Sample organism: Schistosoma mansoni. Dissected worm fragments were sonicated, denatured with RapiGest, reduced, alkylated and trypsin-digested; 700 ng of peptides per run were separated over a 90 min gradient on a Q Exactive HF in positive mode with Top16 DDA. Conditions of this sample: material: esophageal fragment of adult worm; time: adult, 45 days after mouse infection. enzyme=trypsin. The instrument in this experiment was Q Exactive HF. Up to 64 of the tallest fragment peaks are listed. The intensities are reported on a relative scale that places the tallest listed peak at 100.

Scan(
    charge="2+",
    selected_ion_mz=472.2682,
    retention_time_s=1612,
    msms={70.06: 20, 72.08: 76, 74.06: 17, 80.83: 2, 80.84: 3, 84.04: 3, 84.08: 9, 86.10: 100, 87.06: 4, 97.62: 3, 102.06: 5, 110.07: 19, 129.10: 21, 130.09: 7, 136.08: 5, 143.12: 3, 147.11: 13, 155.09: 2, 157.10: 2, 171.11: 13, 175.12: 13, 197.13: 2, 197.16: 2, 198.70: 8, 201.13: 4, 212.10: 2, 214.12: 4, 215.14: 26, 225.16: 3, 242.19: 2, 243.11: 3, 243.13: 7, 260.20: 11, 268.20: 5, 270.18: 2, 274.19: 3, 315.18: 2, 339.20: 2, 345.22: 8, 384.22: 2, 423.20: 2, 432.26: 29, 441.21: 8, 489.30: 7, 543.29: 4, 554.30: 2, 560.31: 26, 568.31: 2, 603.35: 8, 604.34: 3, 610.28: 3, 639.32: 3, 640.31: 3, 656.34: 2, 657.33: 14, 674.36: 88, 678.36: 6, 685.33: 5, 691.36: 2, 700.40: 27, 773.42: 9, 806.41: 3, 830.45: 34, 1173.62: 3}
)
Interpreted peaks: 86.10: immonium L/I, 674.36: y6, 72.08: immonium V, 830.45: y8, 432.26: y4, 560.31: y5, 129.10: int GV-CO, 657.33: y6-NH3, 175.12: y1, 171.11: b2, 773.42: y7, 345.22: y3, 543.29: y5-NH3, 87.06: immonium N, 214.12: int VN, 143.12: a2, 84.04: immonium Q-NH3, 243.11: int NQ, 274.19: y2, 656.34: y6-H2O, 270.18: b3, 242.19: a3, 157.10: int GV, 384.22: b4
Top hit: LGVNQSAVR
Conf.: very high, 99%
Modified residues: none
Monoisotopic mass: 942.5247 Da
Matched intensity: 63%
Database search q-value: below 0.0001
Organism: Schistosoma mansoni
Neutral mass: 942.522 Da